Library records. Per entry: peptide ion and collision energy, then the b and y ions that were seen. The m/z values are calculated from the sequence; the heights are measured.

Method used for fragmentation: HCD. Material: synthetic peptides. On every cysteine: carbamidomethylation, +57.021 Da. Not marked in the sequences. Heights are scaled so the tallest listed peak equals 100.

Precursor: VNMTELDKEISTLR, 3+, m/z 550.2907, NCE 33
175.119 13 y1+
214.119 43 b2+
288.203 7 y2+
295.187 1 y5++
345.159 2 b3+
389.251 8 y3+
423.756 10 y7++
446.207 1 b4+
476.283 45 y4+
481.269 8 y8++
537.811 19 y9++
587.295 1 b10++
589.367 32 y5+
602.333 29 y10++
652.856 61 y11++
681.334 1 b12++
718.377 100 y12++
775.398 74 y13++
846.504 20 y7+
961.531 26 y8+
1060.498 3 b9+
1074.615 14 y9+
1203.658 9 y10+
1304.706 8 y11+

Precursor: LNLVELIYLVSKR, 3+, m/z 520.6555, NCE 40
175.119 31 y1+
228.134 65 b2+
245.161 4 y4++
303.214 5 y2+
341.218 9 b3+
383.235 8 y6++
390.246 29 y3+
439.777 8 y7++
440.287 5 b4+
489.314 41 y4+
560.840 7 y9++
569.329 6 b5+
602.398 40 y5+
610.374 4 y10++
765.462 100 y6+
878.546 41 y7+
991.630 26 y8+
1120.672 29 y9+
1219.741 8 y10+

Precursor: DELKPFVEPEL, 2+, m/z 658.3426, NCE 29
132.102 7 y1+
245.077 22 b2+
261.145 7 y2+
358.197 100 y3+
365.692 1 b6++
415.226 1 b7++
479.748 3 b8++
486.256 3 b4+
487.240 5 y4+
528.274 2 b9++
583.309 2 b5+
592.795 1 b10++
730.377 4 b6+
733.377 1 y6+
829.445 12 b7+
830.429 9 y7+
958.488 44 b8+
1055.541 1 b9+
1071.609 2 y9+
1184.583 4 b10+

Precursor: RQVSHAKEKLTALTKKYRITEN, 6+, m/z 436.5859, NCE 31
133.061 50 y1+
236.137 8 b4++
285.167 48 b2+
304.667 55 b5++
340.185 13 b6++
355.537 38 b9+++
384.235 73 b3+
393.232 100 b10+++
404.233 28 b7++
426.914 36 b11+++
450.593 49 b12+++
468.754 31 b8++
471.267 68 b4+
488.288 48 b13+++
521.970 7 b14+++
532.802 40 b9++
564.669 7 b15+++
589.344 47 b10++
608.326 17 b5+
639.867 11 b11++
675.386 11 b12++
679.363 15 b6+
731.928 9 b13++
782.452 5 b14++
807.458 7 b7+

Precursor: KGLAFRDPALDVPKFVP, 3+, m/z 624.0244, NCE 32
116.071 100 y1+
186.124 5 b2+
215.139 24 y2+
294.181 1 y5++
299.208 3 b3+
362.207 1 y3+
370.245 2 b4+
394.724 22 b7++
443.251 1 b8++
478.769 10 b9++
490.302 1 y4+
517.313 2 b5+
535.311 10 b10++
587.355 4 y5+
592.825 71 b11++
642.359 69 b12++
673.414 1 b6+
690.885 10 b13++
750.914 3 y13++
754.933 16 b14++
786.433 2 y14++
788.441 12 b7+
828.467 19 b15++
871.485 2 y16++
878.001 11 b16++
956.531 2 b9+
1069.615 2 b10+
1184.642 16 b11+
1283.711 18 b12+

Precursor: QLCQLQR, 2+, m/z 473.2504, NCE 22
175.119 45 y1+
242.150 28 b2+
272.664 1 y4++
303.178 66 y2+
352.679 73 y5++
402.181 17 b3+
409.221 7 y6++
416.262 63 y3+
530.239 4 b4+
544.320 71 y4+
643.323 4 b5+
704.351 100 y5+
771.382 3 b6+
817.435 8 y6+

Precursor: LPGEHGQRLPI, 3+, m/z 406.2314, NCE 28
132.102 1 y1+
211.144 1 b2+
229.155 13 y2+
267.637 1 b5++
313.703 1 y5++
342.239 1 y3+
410.743 14 y7++
438.228 12 b8++
475.264 2 y8++
494.770 2 b9++
498.340 3 y4+
503.775 22 y9++
543.296 8 b10++
552.301 100 y10++
626.398 3 y5+
683.420 16 y6+
820.479 5 y7+
875.448 4 b8+
949.521 1 y8+
1006.543 2 y9+

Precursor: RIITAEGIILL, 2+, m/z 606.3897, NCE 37
132.102 5 y1+
245.186 28 y2+
342.706 4 b6++
371.216 6 b7++
383.277 2 b3+
484.324 3 b4+
555.361 9 b5+
684.404 10 b6+
741.425 72 b7+
854.509 100 b8+
967.594 54 b9+
1080.678 4 b10+